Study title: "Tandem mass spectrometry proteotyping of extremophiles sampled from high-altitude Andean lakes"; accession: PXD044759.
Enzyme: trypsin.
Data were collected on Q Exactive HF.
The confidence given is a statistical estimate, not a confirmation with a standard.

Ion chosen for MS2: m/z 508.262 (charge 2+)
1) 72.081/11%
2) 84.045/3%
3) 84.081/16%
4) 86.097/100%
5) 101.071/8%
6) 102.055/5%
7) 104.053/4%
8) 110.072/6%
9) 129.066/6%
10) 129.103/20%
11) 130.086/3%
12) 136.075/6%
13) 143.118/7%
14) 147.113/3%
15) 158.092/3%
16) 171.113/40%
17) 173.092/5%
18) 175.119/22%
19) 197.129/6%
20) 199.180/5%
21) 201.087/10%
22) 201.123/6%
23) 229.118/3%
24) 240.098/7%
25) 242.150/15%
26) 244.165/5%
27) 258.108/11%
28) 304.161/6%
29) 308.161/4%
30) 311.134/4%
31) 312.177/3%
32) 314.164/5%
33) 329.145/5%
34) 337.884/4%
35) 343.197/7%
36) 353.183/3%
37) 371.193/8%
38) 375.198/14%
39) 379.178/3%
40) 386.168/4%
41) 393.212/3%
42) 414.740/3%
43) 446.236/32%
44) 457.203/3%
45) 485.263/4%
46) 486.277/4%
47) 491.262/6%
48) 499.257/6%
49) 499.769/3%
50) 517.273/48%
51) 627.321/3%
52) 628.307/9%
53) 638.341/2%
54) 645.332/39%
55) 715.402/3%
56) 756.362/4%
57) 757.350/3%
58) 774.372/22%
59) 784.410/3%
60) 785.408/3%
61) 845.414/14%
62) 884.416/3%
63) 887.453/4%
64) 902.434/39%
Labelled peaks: immonium L/I 86.097, y5 517.273, b2 171.113, y6 645.332, y9 902.434, y4 446.236, y1 175.119, y7 774.372, b3 242.150, y8 845.414, y3 375.198, internal EQ 258.108, internal AE 201.087, y6-NH3 628.307, b4 371.193, immonium Q 101.071, a4 343.197, a2 143.118, internal EQ-H2O 240.098, internal GA 129.066, y2 304.161, internal AEQ 329.145, internal AE-CO 173.092, y6-H2O 2+ 314.164, immonium E 102.055, y7-H2O 756.362, internal AEQ-H2O 311.134, internal GAEQ 386.168, immonium E-H2O 84.045, y6-H2O 627.321, b4-H2O 353.183, y1-NH3 158.092, y7-NH3 757.350, y7-NH3 2+ 379.178, y9-H2O 884.416
Possible sequences:
#1 IGAEQAAAER | 0.99
Modifications: none | Formula: C41H70N14O16 | Theoretical neutral mass: 1014.5094 Da | Explained intensity: 77% | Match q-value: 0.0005 | Precursor neutral mass: 1014.509 Da